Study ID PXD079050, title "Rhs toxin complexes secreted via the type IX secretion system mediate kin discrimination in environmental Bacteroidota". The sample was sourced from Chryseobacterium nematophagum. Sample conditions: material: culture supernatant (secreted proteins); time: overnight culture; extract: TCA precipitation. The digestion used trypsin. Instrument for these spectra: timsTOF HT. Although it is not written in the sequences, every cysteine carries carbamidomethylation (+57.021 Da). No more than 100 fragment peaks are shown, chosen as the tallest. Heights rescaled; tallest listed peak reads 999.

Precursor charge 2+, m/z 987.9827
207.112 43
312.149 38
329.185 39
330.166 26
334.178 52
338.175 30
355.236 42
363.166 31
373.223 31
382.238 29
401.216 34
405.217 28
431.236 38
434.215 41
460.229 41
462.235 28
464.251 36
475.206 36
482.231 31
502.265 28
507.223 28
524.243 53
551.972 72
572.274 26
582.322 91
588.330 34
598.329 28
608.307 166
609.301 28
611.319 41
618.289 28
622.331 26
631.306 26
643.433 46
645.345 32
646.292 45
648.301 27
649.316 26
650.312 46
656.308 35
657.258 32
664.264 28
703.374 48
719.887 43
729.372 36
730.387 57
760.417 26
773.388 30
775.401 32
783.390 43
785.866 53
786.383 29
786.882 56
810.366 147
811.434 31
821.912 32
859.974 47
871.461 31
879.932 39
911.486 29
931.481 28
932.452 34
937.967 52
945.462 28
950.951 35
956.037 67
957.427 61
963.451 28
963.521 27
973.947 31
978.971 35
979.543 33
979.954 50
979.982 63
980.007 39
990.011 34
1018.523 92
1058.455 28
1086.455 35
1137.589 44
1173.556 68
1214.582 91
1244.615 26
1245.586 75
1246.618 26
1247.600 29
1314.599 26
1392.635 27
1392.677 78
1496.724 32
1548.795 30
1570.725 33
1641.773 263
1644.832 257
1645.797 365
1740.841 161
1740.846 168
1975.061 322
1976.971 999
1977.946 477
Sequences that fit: {"SFVAGADIKEFSDFGQEK": "99%"}
Elemental formula: C89H131N21O30 | Theoretical neutral mass: 1973.9371 Da | Precursor mass error: +7.0 ppm | Bond coverage: 11 of 17 | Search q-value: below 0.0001 | Residues the ladder does not order: S1-F2, A6-D7, S12-D13, F14-G15, Q16-K18
Ions assigned: y5 (608.307); y7 (810.366); y8 (957.427); y9 (1086.455); y10 (1214.582); y14 (1570.725); y14 2+ (785.866); y15 (1641.773); y16 (1740.846); b3 (334.178); b4 (405.217); b5 (462.235); b7 (648.301); b10 (1018.523); b15 2+ (786.383); b9-H2O (871.461); b12-NH3 2+ (618.289); b14-H2O (1496.724); a2 (207.112); parent-H2O 2+ (978.971)